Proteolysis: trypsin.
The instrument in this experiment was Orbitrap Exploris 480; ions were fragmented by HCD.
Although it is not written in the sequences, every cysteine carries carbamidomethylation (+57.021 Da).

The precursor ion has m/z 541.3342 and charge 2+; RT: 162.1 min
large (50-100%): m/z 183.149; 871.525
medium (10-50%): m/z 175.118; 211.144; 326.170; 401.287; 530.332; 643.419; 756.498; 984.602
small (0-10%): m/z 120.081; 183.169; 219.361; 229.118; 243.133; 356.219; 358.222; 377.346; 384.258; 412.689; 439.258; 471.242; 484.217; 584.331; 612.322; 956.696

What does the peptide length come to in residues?
The peptide is 9 residues long.

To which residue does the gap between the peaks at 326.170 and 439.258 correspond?
The gap is 113.088, which matches leucine or isoleucine (L/I), residue mass 113.084.

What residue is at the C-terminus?
R, that is, arginine.

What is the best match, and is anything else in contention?
1. PIDLIELIR	0.99

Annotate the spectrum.
175.118 → y(1)
183.149 → a(2)
211.144 → b(2)
229.118 → ID internal
243.133 → IE internal
326.170 → b(3)
356.219 → LIE internal
384.258 → y(3)-NH3
401.287 → y(3)
439.258 → b(4)
471.242 → DLIE internal
530.332 → y(4)
643.419 → y(5)
756.498 → y(6)
871.525 → y(7)
984.602 → y(8)

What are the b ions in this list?
b2, b3 and b4.

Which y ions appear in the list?
y1, y3, y4, y5, y6, y7 and y8.

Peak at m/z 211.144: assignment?
The peak at m/z 211.144 is the ion b(2), which here means the first 2 residues (PI), charge 1+.

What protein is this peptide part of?
5-methyltetrahydropteroyltriglutamate-homocysteine methyltransferase (metE, Q1LD42), residues 260 to 268.